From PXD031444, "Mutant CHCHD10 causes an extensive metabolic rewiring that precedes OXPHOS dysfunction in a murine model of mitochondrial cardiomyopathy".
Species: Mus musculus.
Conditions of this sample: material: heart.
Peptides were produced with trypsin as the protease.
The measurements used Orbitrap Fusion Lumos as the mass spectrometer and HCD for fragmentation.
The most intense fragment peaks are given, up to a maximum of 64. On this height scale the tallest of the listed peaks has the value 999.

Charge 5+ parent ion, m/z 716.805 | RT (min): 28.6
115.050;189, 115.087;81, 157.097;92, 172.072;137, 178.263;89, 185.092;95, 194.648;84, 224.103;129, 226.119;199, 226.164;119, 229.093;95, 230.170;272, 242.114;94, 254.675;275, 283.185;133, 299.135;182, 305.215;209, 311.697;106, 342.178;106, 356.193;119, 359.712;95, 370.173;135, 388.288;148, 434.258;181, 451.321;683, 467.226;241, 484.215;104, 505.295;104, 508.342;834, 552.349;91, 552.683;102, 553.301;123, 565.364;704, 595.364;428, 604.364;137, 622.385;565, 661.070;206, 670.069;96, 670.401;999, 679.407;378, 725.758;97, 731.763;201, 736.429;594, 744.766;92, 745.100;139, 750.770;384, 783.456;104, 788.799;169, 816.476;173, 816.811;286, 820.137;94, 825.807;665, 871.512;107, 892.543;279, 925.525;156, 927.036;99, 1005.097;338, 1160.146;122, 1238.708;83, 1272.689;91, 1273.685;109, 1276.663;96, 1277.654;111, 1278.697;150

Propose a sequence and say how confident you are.
1) [+304.2071]-EAVGEK[+304.2071]K[+304.2071]EPQPSGPQPSGGAGGGGGK[+304.2071]	99%

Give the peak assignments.
115.050 -> internal GG, 157.097 -> internal VG, 172.072 -> internal GGG, 185.092 -> internal PS, 224.103 -> internal PSG-H2O, 226.119 -> internal PQ, 226.164 -> y1(2+), 229.093 -> internal GGGG, 242.114 -> internal PSG, 254.675 -> y2(2+), 283.185 -> y3(2+), 299.135 -> internal PSGG, 305.215 -> cleaved tag, 311.697 -> y4(2+), 370.173 -> internal QPSG, 434.258 -> b1, 451.321 -> y1, 467.226 -> internal PQPSG, 505.295 -> b2, 508.342 -> y2, 552.349 -> b7(3+), 552.683 -> b7(3+)+i, 553.301 -> y11(2+), 565.364 -> y3, 595.364 -> b8(3+), 604.364 -> b3, 622.385 -> y4, 670.401 -> b10(3+), 679.407 -> y5, 731.763 -> b12(3+), 736.429 -> y6, 750.770 -> b13(3+), 825.807 -> b15(3+), 892.543 -> b8(2+), 1005.097 -> b10(2+)

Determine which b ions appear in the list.
b1, b2, b3, b7, b8, b10, b12, b13 and b15.

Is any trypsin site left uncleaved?
Yes, 2; the enzyme did not cut after K6 and K7.